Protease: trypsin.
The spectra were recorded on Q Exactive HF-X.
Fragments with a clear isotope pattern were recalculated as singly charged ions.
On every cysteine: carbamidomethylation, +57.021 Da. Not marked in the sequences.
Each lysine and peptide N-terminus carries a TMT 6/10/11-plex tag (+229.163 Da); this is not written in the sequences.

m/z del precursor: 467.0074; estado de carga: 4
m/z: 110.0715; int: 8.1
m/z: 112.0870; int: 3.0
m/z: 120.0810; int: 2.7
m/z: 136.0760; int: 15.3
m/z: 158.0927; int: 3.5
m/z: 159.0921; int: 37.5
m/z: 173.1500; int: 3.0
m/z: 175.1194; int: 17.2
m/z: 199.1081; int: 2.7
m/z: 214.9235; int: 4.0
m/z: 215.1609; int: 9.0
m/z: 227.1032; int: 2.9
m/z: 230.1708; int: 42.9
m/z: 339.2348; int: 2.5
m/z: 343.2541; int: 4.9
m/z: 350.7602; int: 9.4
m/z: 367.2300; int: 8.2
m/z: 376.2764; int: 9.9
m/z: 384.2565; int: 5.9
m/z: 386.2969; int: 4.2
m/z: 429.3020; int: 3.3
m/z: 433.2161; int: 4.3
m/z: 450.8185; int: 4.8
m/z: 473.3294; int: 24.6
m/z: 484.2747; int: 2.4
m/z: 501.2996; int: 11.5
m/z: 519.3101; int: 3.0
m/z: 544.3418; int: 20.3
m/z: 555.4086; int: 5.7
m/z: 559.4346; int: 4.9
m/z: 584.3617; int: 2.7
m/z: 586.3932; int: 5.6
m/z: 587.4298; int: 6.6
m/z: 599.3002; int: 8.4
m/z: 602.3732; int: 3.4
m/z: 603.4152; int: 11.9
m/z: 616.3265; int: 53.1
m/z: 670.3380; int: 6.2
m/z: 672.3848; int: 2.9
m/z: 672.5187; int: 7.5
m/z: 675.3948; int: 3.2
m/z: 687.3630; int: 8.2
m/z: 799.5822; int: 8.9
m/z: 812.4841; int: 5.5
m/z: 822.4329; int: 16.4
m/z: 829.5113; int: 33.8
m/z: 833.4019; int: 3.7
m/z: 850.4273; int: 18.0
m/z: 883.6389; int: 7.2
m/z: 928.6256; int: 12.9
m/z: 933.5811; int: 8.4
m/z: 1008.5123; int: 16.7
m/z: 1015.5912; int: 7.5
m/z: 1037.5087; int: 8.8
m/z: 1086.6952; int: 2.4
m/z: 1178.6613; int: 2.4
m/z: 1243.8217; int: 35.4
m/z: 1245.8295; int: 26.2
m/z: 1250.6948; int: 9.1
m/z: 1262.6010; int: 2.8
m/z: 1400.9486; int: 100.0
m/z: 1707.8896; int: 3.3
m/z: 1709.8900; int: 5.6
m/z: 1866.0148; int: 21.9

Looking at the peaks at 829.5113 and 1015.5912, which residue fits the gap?
The interval measures 186.0799 and matches tryptophan (W), residue mass 186.0793.

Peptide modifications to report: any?
No.

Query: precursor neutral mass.
Using (m/z − 1.00728) × 4, the mass is 1864.000 Da.

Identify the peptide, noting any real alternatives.
* RDDAYWPEAKR, very high

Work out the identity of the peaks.
- 175.1194: y1
- 603.4152: y3
- 829.5113: y5
- 1015.5912: y6
- 1178.6613: y7
- 501.2996: b2
- 616.3265: b3
- 687.3630: b4
- 850.4273: b5
- 1262.6010: b8
- 158.0927: y1-NH3
- 586.3932: y3-NH3
- 812.4841: y5-NH3
- 484.2747: b2-NH3
- 599.3002: b3-NH3
- 670.3380: b4-NH3
- 833.4019: b5-NH3
- 822.4329: a5
- 112.0870: imm. R-NH3
- 136.0760: imm. Y
- 159.0921: imm. W
- 230.1708: whole tag

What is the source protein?
Scaffold attachment factor B1 (SAFB, Q15424), residues 719 to 729.